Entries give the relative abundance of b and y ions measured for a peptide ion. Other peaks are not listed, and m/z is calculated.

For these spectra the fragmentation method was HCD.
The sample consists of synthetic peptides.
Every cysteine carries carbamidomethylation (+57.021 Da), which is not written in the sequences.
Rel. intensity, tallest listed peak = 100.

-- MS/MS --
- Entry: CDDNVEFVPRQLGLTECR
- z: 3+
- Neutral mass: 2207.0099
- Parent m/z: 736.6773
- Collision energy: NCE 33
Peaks
175.119 5 y1
276.065 16 b2
335.150 18 y2
391.092 15 b3
505.135 14 b4
565.240 3 y4
566.798 3 y9++
604.203 8 b5
615.325 57 y10++
664.859 26 y11++
733.246 2 b6
735.345 7 y6
738.393 53 y12++
802.914 100 y13++
848.429 4 y7
852.448 32 y14++
909.470 24 y15++
966.983 32 y16++
976.488 3 y8
1024.497 13 y17++

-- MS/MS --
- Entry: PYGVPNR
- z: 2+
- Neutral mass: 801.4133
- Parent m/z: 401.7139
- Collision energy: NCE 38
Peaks
175.119 45 y1
261.123 14 b2
289.162 4 y2
318.145 27 b3
386.215 65 y3
485.283 6 y4
542.305 100 y5
705.368 93 y6

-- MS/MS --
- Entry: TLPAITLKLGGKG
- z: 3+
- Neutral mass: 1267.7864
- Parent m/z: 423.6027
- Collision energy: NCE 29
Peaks
204.134 3 y2
215.139 32 b2
261.156 2 y3
318.177 12 y4
383.229 9 b4
387.248 6 y8++
431.261 16 y5
443.790 16 y9++
479.308 16 y10++
496.313 4 b5
527.835 100 y11++
559.356 12 y6
672.440 13 y7
773.488 36 y8
886.572 26 y9
957.609 16 y10

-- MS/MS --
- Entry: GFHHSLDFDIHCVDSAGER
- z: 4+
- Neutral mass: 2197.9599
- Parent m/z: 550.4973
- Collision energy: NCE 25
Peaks
175.119 4 y1
205.097 8 b2
260.130 5 y5++
283.627 7 b5++
340.169 39 b6++
361.183 41 y3
397.683 61 b7++
432.220 22 y4
447.193 8 y8++
469.210 9 y12+++
471.217 6 b8++
489.547 45 b12+++
515.722 38 y9++
519.252 42 y5
522.570 5 b13+++
528.730 75 b9++
560.912 32 b14+++
566.247 19 b5
572.264 86 y10++
589.923 7 b15+++
619.944 9 y16+++
629.778 36 y11++
634.279 59 y6
653.802 14 b11++
665.631 59 y17+++
703.312 59 y12++
733.348 28 y7
760.825 100 y13++
783.351 7 b13++
794.358 14 b7
840.865 17 b14++
860.883 7 y15++
884.381 17 b15++
893.378 35 y8
1030.437 8 y9
1169.537 7 b10

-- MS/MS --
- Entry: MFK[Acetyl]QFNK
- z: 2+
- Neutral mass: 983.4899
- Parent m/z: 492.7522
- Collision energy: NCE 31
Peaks
147.113 20 y1
261.156 20 y2
279.116 11 b2
353.698 3 y5++
408.224 31 y3
427.232 21 y6++
449.222 25 b3
536.283 26 y4
577.280 6 b4
706.388 100 y5
724.349 2 b5
853.457 67 y6

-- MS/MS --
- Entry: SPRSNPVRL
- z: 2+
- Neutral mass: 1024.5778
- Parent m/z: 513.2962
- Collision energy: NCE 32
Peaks
132.102 10 y1
185.092 13 b2
271.638 7 b5++
288.203 13 y2
320.164 34 b6++
341.193 13 b3
369.698 6 b7++
421.254 17 y7++
447.749 87 b8++
469.780 18 y8++
484.324 41 y4
542.268 100 b5
598.367 19 y5
685.399 77 y6
738.389 59 b7

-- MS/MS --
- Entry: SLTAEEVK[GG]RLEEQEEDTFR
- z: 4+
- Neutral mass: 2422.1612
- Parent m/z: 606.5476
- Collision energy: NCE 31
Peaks
175.119 21 y1
201.123 93 b2
269.635 3 y4++
302.171 14 b3
322.187 21 y2
423.235 58 y3
462.707 4 y7++
500.595 5 b12+++
502.251 6 b5
538.262 100 y4
565.276 5 y12+++
598.299 12 y13+++
667.305 98 y5
684.327 20 y15+++
685.867 3 b11++
708.006 24 y16+++
726.342 33 y11++
741.689 68 y17+++
750.389 9 b12++
779.384 16 y18+++
796.347 53 y6
814.418 4 b13++
847.411 60 y12++
896.945 44 y13++
924.406 18 y7
961.466 52 y14++
1025.987 82 y15++
1053.448 20 y8
1061.506 9 y16++
1182.491 6 y9